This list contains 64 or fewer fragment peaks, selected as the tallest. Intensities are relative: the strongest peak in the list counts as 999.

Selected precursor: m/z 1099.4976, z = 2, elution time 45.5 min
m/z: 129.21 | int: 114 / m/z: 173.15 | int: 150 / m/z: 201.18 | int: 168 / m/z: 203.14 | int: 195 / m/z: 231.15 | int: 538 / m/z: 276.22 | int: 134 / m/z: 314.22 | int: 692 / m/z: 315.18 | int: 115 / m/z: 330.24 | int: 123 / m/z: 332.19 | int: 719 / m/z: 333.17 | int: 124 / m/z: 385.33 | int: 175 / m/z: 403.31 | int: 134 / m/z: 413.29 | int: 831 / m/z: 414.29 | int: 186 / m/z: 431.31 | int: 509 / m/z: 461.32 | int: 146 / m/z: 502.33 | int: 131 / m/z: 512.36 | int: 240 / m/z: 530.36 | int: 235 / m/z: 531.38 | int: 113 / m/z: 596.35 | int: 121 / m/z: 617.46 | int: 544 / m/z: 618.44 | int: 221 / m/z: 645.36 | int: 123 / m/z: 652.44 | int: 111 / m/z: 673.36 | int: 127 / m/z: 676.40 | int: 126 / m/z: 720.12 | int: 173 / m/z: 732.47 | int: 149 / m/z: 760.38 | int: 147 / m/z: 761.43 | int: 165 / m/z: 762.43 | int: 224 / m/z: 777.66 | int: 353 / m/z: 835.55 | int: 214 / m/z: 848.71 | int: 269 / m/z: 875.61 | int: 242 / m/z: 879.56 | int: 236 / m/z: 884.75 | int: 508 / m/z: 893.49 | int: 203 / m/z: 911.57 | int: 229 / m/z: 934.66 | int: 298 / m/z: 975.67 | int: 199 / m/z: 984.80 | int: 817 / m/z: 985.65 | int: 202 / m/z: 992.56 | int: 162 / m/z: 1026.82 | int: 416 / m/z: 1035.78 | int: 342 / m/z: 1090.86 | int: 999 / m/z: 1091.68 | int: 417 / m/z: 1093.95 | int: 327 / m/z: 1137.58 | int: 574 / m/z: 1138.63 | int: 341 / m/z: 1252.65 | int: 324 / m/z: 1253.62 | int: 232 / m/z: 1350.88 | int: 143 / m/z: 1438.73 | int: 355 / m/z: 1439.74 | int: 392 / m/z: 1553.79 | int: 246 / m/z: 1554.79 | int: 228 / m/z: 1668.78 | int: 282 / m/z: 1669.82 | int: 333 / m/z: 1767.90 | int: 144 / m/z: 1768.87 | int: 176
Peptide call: TETVVDDWDEEFDRGKEK
Assignment confidence: 0.99
Also possible: nothing close
Modified residues: none
Monoisotopic mass: 2196.9811 Da
Matched intensity: 72%
Bonds covered: 13 of 17
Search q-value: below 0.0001
Neutral mass: 2196.981 Da
Marked peaks:
m/z: 129.21 | int: 114 | annotation: y1-18 / m/z: 173.15 | int: 150 | annotation: n/a / m/z: 201.18 | int: 168 | annotation: n/a / m/z: 203.14 | int: 195 | annotation: a2 / m/z: 231.15 | int: 538 | annotation: b2 / m/z: 276.22 | int: 134 | annotation: y2 / m/z: 314.22 | int: 692 | annotation: b3-18 / m/z: 315.18 | int: 115 | annotation: n/a / m/z: 330.24 | int: 123 | annotation: n/a / m/z: 332.19 | int: 719 | annotation: b3 / m/z: 333.17 | int: 124 | annotation: n/a / m/z: 385.33 | int: 175 | annotation: n/a / m/z: 403.31 | int: 134 | annotation: a4 / m/z: 413.29 | int: 831 | annotation: b4-18 / m/z: 414.29 | int: 186 | annotation: b4-18+i / m/z: 431.31 | int: 509 | annotation: b4 / m/z: 461.32 | int: 146 | annotation: y4 / m/z: 502.33 | int: 131 | annotation: a5 / m/z: 512.36 | int: 240 | annotation: b5-18 / m/z: 530.36 | int: 235 | annotation: b5 / m/z: 531.38 | int: 113 | annotation: n/a / m/z: 596.35 | int: 121 | annotation: n/a / m/z: 617.46 | int: 544 | annotation: y5 / m/z: 618.44 | int: 221 | annotation: y5+i / m/z: 645.36 | int: 123 | annotation: b6 / m/z: 652.44 | int: 111 | annotation: n/a / m/z: 673.36 | int: 127 | annotation: n/a / m/z: 676.40 | int: 126 | annotation: n/a / m/z: 720.12 | int: 173 | annotation: y11^2 / m/z: 732.47 | int: 149 | annotation: y6 / m/z: 760.38 | int: 147 | annotation: b7 / m/z: 761.43 | int: 165 | annotation: n/a / m/z: 762.43 | int: 224 | annotation: n/a / m/z: 777.66 | int: 353 | annotation: y12^2 / m/z: 835.55 | int: 214 | annotation: n/a / m/z: 848.71 | int: 269 | annotation: n/a / m/z: 875.61 | int: 242 | annotation: y14-18^2 / m/z: 879.56 | int: 236 | annotation: y7 / m/z: 884.75 | int: 508 | annotation: y14^2 / m/z: 893.49 | int: 203 | annotation: n/a / m/z: 911.57 | int: 229 | annotation: n/a / m/z: 934.66 | int: 298 | annotation: n/a / m/z: 975.67 | int: 199 | annotation: y16-18^2 / m/z: 984.80 | int: 817 | annotation: y16^2 / m/z: 985.65 | int: 202 | annotation: n/a / m/z: 992.56 | int: 162 | annotation: n/a / m/z: 1026.82 | int: 416 | annotation: n/a / m/z: 1035.78 | int: 342 | annotation: n/a / m/z: 1090.86 | int: 999 | annotation: prec-18^2 / m/z: 1091.68 | int: 417 | annotation: n/a / m/z: 1093.95 | int: 327 | annotation: n/a / m/z: 1137.58 | int: 574 | annotation: y9 / m/z: 1138.63 | int: 341 | annotation: y9+i / m/z: 1252.65 | int: 324 | annotation: y10 / m/z: 1253.62 | int: 232 | annotation: y10+i / m/z: 1350.88 | int: 143 | annotation: n/a / m/z: 1438.73 | int: 355 | annotation: y11 / m/z: 1439.74 | int: 392 | annotation: y11+i / m/z: 1553.79 | int: 246 | annotation: y12 / m/z: 1554.79 | int: 228 | annotation: y12+i / m/z: 1668.78 | int: 282 | annotation: y13 / m/z: 1669.82 | int: 333 | annotation: y13+i / m/z: 1767.90 | int: 144 | annotation: y14 / m/z: 1768.87 | int: 176 | annotation: y14+i

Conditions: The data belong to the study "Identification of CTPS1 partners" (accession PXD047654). Derived from Homo sapiens. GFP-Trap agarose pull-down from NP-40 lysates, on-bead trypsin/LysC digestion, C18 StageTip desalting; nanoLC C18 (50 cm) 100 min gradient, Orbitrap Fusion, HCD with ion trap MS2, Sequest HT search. Conditions of this sample: strain: HEK293T; material: cells; extract: GFP-Trap immunoprecipitate, on-bead tryptic digest. Protease for the digest: trypsin. Instrument = Orbitrap Fusion; fragmentation = HCD. Fragment tolerance: 0.5 m/z.